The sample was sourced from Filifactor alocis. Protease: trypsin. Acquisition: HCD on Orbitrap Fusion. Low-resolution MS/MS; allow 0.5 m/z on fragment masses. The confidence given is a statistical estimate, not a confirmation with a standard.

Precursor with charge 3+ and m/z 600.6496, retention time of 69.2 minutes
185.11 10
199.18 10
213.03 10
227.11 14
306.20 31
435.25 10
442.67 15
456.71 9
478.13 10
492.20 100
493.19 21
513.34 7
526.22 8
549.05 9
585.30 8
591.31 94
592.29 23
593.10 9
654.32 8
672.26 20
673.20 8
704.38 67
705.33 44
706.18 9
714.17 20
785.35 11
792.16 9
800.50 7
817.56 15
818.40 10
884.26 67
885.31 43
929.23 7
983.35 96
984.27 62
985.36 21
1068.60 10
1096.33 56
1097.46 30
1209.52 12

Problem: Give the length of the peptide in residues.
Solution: It contains 16 residues.

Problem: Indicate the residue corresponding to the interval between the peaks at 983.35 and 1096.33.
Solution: Difference 112.98, in line with leucine or isoleucine (L/I) (residue mass 113.08).

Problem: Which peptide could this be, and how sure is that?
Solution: ASLREDPDVILVGEMR
Confidence: 0.99

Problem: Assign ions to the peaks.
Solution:
ion	m/z
y2	306.20
y3	435.25
b8 2+	442.67
y4	492.20
y4 13C	493.19
b10 2+	549.05
y5	591.31
y5 13C	592.29
b6-H2O	654.32
b6	672.26
b6 13C	673.20
y6	704.38
y7-NH3	800.50
y7	817.56
y7 13C	818.40
b8	884.26
b8 13C	885.31
b9	983.35
b9 13C	984.27
b10	1096.33
b10 13C	1097.46
b11	1209.52

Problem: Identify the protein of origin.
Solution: Twitching motility protein (HMPREF0389_00425, D6GS69), residues 192 to 207.

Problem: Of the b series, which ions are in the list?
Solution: b6, b8, b9, b10 and b11.

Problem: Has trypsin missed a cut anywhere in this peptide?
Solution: Uncut after R4; total 1.

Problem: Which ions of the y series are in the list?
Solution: y2, y3, y4, y5, y6 and y7.